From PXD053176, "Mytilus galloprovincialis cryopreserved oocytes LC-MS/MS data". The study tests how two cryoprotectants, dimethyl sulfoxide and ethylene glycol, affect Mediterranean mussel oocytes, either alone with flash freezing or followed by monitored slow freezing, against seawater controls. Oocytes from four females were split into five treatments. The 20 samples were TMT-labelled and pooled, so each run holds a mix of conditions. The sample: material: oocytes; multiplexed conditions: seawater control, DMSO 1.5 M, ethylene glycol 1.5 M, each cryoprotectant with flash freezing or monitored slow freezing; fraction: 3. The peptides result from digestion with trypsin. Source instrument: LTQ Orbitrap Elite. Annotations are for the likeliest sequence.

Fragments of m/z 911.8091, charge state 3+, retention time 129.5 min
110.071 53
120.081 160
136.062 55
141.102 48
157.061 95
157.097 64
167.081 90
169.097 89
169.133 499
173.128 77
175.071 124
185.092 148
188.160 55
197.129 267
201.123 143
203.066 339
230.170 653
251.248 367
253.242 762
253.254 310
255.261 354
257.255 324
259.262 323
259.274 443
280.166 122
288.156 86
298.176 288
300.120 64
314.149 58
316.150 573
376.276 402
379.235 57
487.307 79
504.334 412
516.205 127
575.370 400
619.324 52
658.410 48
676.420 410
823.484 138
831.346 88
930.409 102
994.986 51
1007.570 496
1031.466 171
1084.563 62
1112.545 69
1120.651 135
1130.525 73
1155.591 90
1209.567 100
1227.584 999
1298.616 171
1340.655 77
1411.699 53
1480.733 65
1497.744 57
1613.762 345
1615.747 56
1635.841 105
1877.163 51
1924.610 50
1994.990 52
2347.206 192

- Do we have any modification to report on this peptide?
  Yes. Modification entry: a TMT 6/10/11-plex tag on K23.

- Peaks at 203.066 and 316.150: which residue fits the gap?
  It works out to 113.084, which fits leucine or isoleucine (L/I) (residue mass 113.084).

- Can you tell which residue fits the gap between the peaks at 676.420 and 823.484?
  Measured gap 147.064 versus residue mass 147.068: a match to phenylalanine (F).

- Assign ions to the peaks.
  376.276 (y1 +K(tmt)), 504.334 (y2 +Q), 575.370 (y3 +A), 676.420 (y4 +T), 823.484 (y5 +F), 1007.570 (y7 +PS), 1120.651 (y8 +I), 1635.841 (y12), 2347.206 (y19), 203.066 (b2 +SD), 316.150 (b3 +I), 1613.762 (b15), 487.307 (y2-NH3), 658.410 (y4-H2O), 619.324 (b12-NH3++), 1480.733 (b14-H2O), 175.071 (a2), 288.156 (a3), 280.166 (int PVT-H2O), 298.176 (int PVT), 516.205 (int DRDE), 120.081 (imm(F)), 230.170 (tag ion)

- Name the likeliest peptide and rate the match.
  1. SDIAPVTVTVDRDEDIPSFTAQK(tmt): 99%

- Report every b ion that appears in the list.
  b2, b3 and b15.